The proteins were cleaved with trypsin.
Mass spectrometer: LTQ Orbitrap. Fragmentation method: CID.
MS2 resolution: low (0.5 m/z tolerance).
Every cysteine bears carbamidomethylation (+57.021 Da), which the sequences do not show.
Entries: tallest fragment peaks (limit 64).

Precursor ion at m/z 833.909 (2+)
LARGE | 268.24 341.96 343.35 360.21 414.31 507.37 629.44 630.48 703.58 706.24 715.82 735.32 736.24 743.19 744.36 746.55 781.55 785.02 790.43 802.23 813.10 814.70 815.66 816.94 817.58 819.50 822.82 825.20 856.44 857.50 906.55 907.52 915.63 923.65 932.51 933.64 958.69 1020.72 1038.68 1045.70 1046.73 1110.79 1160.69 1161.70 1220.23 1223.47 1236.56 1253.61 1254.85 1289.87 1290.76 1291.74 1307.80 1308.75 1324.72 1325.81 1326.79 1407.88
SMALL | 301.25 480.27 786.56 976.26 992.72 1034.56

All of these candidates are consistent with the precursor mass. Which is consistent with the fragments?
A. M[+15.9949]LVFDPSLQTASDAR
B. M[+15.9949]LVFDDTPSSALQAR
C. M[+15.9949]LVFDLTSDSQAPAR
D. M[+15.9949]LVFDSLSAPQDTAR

C (M[+15.9949]LVFDLTSDSQAPAR).

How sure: 99%
Peak annotations: b12 1324.72, precursor-18(2+) 825.20, y12 1307.80, y7 744.36, y12 M+1 1308.75, b3 360.21, y6 629.44, y10 1045.70, y9 932.51, b6 735.32, y4 414.31, b12 M+1 1325.81, y3 343.35, y11 1160.69, b11 1253.61, b11-17 1236.56, b9 1038.68, y11 M+1 1161.70, y10 M+1 1046.73, b8 923.65, b4 507.37